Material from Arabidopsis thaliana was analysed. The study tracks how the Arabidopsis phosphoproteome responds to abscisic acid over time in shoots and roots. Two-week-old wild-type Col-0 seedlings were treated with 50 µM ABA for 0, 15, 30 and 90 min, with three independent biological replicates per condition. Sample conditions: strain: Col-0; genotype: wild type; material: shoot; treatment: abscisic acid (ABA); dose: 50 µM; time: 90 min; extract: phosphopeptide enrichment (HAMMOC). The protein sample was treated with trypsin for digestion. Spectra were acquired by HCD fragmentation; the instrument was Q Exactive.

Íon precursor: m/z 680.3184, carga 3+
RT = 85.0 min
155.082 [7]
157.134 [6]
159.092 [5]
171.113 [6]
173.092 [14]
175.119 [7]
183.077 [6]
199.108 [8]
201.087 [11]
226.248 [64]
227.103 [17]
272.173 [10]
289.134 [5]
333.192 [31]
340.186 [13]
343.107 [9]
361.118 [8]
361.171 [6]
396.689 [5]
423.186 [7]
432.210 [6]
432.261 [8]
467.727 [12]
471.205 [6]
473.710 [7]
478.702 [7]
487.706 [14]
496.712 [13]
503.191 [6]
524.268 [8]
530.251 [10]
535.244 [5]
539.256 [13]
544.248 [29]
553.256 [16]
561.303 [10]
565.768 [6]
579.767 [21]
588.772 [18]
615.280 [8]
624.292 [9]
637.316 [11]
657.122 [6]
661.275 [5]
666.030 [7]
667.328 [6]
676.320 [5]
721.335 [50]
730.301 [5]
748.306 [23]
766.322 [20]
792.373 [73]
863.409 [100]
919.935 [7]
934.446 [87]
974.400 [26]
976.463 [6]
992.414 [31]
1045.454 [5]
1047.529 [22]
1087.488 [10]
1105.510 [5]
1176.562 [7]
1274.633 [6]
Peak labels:
863.409	y(7)
934.446	y(8)
792.373	y(6)
721.335	y(5)
333.192	y(2)
992.414	b(8)
544.248	b(9)-H2O++
974.400	b(8)-H2O
748.306	b(6)-H2O
1047.529	y(9)
579.767	b(10)-H2O++
766.322	b(6)
588.772	b(10)++
227.103	int. PE
553.256	b(9)++
487.706	b(8)-H2O++
173.092	a(2)
496.712	b(8)++
340.186	int. PEL
467.727	y(8)++
201.087	b(2)
637.316	y(11)++
561.303	y(4)
1087.488	b(9)-H2O
624.292	b(11)++
343.107	b(3)-H2O
615.280	b(11)-H2O++
199.108	int. PE-CO
432.261	y(3)
524.268	y(9)++
361.118	b(3)
919.935	y(15)++
423.186	b(7)-H2O++
1176.562	y(10)
471.205	b(4)-H2O
183.077	b(2)-H2O
432.210	y(7)++
361.171	y(5)++
289.134	int. C(cam)K
159.092	W immonium
396.689	y(6)++
1105.510	b(9)
661.275	b(5)-H2O
Sequence: EAC(cam)KW(kyn)SPELAAAC(cam)EVWK
Chance of being right: 0.90
PTMs: carbamidomethylation on C3, oxidation to kynurenine on W5 and carbamidomethylation on C13
Calculated monoisotopic mass: 2037.9288 Da
Matched intensity: 80%
Backbone bonds with an ion: 12 of 16
Protein: Ribulose bisphosphate carboxylase large chain (rbcL, O03042)
Observed mass: 2037.933 Da